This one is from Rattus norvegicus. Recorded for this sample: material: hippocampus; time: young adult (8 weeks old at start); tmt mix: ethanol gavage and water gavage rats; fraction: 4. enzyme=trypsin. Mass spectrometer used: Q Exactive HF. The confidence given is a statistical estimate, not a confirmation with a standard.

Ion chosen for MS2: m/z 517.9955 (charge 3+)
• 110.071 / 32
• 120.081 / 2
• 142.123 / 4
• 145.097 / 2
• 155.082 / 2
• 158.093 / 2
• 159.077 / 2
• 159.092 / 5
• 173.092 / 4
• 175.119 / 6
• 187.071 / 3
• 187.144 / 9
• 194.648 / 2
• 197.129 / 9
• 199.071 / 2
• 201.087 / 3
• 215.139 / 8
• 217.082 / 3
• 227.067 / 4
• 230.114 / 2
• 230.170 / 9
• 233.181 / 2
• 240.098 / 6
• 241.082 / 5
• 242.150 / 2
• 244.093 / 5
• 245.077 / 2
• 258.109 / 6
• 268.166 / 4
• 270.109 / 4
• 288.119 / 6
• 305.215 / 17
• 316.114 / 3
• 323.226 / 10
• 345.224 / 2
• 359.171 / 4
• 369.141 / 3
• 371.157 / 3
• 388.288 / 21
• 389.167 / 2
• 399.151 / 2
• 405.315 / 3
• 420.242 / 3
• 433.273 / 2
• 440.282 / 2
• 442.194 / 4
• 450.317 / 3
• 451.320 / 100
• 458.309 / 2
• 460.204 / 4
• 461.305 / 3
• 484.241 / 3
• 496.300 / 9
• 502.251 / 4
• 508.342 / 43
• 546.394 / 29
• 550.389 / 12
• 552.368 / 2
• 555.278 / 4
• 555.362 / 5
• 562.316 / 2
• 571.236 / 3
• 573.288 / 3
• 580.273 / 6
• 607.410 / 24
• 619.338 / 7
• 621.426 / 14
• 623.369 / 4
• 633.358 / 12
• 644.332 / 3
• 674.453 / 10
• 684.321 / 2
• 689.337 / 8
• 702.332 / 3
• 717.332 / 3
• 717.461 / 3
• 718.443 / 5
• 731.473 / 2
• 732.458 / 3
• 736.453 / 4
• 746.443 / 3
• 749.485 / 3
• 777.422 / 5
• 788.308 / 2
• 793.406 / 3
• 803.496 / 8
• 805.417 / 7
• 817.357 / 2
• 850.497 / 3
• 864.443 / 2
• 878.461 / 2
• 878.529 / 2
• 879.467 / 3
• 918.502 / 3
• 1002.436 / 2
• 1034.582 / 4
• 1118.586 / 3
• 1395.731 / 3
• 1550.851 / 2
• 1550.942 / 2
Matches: {"K[TMTpro]LQEQLGK[TMTpro]": "90%"}
Theoretical neutral mass: 1550.9641 Da
Explained intensity: 36%
Bonds covered: 6 of 7
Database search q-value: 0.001
Protein: Ribosome-binding protein 1 (Rrbp1, F1M853)
Species: Rattus norvegicus
Ion assignments: 305.215 (intact tag), 405.315 (a1+), 451.320 (y1+), 508.342 (y2+), 546.394 (b2+), 621.426 (y3+), 674.453 (b3+), 731.473 (y4-H2O+), 732.458 (y4-NH3+), 749.485 (y4+), 803.496 (b4+), 878.529 (y5+)